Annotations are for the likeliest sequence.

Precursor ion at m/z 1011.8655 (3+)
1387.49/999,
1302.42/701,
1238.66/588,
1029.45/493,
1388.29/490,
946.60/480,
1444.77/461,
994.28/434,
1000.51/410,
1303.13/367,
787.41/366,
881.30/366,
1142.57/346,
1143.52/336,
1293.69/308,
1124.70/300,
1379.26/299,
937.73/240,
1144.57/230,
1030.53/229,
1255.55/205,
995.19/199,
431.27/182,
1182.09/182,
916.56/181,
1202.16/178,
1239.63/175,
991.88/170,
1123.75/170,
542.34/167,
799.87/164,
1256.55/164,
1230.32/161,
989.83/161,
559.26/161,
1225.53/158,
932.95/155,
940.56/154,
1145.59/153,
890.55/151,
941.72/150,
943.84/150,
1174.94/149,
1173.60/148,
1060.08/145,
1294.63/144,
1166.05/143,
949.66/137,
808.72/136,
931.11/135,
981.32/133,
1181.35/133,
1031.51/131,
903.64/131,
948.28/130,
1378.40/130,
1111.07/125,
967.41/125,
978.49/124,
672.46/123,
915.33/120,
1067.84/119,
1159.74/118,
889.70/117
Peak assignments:
- y4, 431.27
- y5, 559.26
- y6, 672.46
- y7, 787.41
- y8, 915.33
- y9, 1029.45
- y10, 1142.57
- y15²⁺, 881.30
- b16²⁺, 946.60
- b18²⁺, 1060.08
- b20²⁺, 1182.09
- b22²⁺, 1302.42
- b24²⁺, 1387.49
- b24-H2O²⁺, 1378.40
- b11-NH3 or y11, 1255.55
- y9 13C, 1030.53
Top candidate: SLFDDKPVEIQELTYIINQDIQGLNK
Confidence: 99%
Other candidates: nothing close
Mods: none | Error: +1.3 ppm | Observed mass: 3032.575 Da | Residues the ladder does not order: S1-Q11, E12-I16, G23-L24, N25-K26

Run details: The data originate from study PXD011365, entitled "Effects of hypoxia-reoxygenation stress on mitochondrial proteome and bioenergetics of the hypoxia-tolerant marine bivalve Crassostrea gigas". Species of origin: Magallana gigas. The peptides result from digestion with trypsin. Low-resolution MS/MS; allow 0.5 m/z on fragment masses.